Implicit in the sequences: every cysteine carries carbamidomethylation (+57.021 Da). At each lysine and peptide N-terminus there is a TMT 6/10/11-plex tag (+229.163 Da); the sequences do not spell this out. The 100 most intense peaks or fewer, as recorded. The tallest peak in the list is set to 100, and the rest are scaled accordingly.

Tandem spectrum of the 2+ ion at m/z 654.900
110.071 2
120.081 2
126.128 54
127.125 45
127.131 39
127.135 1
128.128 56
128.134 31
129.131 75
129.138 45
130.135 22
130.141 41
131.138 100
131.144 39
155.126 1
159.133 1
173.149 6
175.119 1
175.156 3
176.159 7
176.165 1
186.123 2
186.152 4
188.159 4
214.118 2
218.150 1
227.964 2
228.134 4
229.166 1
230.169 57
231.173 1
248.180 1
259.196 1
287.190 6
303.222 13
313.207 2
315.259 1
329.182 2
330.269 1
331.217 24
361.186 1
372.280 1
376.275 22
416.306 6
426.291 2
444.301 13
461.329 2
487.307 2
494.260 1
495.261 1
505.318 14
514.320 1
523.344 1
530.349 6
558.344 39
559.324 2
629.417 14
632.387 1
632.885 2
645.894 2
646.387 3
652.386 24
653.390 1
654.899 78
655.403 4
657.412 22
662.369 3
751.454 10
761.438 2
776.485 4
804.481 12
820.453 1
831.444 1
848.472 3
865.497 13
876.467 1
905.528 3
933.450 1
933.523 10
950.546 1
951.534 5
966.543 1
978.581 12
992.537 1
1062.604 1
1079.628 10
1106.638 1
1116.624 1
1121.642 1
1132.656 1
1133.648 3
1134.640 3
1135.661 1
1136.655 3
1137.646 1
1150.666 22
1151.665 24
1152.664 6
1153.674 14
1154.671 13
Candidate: TLNVFEK (confidence 0.98)
PTMs: only the fixed ones; Calculated mass: 1307.7855 Da; Bonds covered: 6 of 6; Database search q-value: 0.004; From protein: LD32918p (udt, Q9VCI4); Position in protein: 95-101; Protein's organism: Drosophila melanogaster; Observed mass: 1307.785 Da
Annotated peaks:
376.275,y1
505.318,y2
652.386,y3
751.454,y4
865.497,y5
978.581,y6
331.217,b1
444.301,b2
558.344,b3
657.412,b4
804.481,b5
933.523,b6
487.307,y2-H2O
848.472,y5-NH3
426.291,b2-H2O
303.222,a1
416.306,a2
530.349,a3
629.417,a4
776.485,a5
905.528,a6
645.894,parent-H2O++
646.387,parent-NH3++
654.899,parent++
186.123,int(NV-CO)
214.118,int(NV)
228.134,int(LN)
361.186,int(NVF)
120.081,immonium F
230.169,whole tag
126.128,tag reporter
127.125,tag reporter
127.131,tag reporter
127.135,tag reporter
128.128,tag reporter
128.134,tag reporter
129.131,tag reporter
129.138,tag reporter
130.135,tag reporter
130.141,tag reporter
131.138,tag reporter
131.144,tag reporter
231.173,whole tag 13C
653.390,y3 13C
655.403,parent++ 13C

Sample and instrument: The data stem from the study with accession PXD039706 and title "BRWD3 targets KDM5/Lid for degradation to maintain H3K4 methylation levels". The sample was obtained from Drosophila melanogaster. Sample details: material: embryos; time: 18-24 h after egg laying; extract: anti-HA immunoprecipitation; mixed conditions: BRWD3-HA IP and Oregon-R control IP, 3 replicates each. Cleavage enzyme: trypsin. Spectra were recorded on Orbitrap Fusion using HCD fragmentation.